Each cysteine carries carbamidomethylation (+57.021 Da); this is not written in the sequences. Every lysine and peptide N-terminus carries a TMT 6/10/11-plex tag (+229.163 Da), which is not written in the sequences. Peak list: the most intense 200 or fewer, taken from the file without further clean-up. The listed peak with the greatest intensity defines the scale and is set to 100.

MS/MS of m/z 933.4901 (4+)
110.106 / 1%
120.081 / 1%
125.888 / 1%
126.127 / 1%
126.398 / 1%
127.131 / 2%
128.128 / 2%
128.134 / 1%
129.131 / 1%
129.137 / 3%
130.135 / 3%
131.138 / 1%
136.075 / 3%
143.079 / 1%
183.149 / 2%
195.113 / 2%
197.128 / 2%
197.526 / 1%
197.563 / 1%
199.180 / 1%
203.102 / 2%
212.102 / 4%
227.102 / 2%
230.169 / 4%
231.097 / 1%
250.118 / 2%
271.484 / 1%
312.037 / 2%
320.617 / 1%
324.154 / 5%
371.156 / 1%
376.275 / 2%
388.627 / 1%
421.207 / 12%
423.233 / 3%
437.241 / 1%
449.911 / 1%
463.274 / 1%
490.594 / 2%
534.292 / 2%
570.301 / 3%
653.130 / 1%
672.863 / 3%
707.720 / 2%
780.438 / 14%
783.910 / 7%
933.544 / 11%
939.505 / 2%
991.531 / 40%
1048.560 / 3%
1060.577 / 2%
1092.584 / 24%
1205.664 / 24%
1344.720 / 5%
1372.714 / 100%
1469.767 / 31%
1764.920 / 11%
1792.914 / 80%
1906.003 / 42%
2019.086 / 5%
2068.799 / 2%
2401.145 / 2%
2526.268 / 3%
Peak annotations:
- immonium F, 120.08
- reporter ion, 126.13
- reporter ion, 127.13
- reporter ion, 128.13
- reporter ion, 128.13
- reporter ion, 129.13
- reporter ion, 129.14
- reporter ion, 130.14
- reporter ion, 131.14
- immonium Y, 136.08
- int(PP), 195.11
- int(TE-CO), 203.10
- int(PN), 212.10
- int(EP), 227.10
- whole tag, 230.17
- int(TE), 231.10
- int(EPP), 324.15
- int(EPPP), 421.21
- y3, 423.23
- int(PPEL), 437.24
- int(PPPEL), 534.29
- y4, 570.30
- y6, 780.44
- b12++, 783.91
- y8, 991.53
- b17++, 1060.58
- y9, 1092.58
- y10, 1205.66
- a10, 1344.72
- b10, 1372.71
- b11, 1469.77
- a14, 1764.92
- b14, 1792.91
- b15, 1906.00
- b16, 2019.09
- b20, 2526.27
Proposed sequence: VNSQRPFNAEPPPELLTENYITPNPIFFTR
Assignment confidence: 90%
Modifications: only the fixed ones
Calculated monoisotopic mass: 3729.9358 Da
Share of listed intensity explained: 90%
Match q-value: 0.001
Protein match: Sulfite oxidase, mitochondrial (SUOX, P51687)
Position in protein: 188-217
Order not shown by the fragments: V1-E10, P13-E14, E18-Y20, P23-N24, P25-I26, F28-R30

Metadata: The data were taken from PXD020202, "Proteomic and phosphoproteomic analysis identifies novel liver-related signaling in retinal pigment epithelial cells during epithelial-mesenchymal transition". Species: Homo sapiens. Recorded for this sample: strain: hiPSC-derived retinal pigment epithelium (from IMR-90 fibroblast iPSCs); material: cells. Protease: trypsin. Data were collected on Q Exactive. Fragment m/z values are singly charged equivalents where a charge could be assigned, and as recorded otherwise.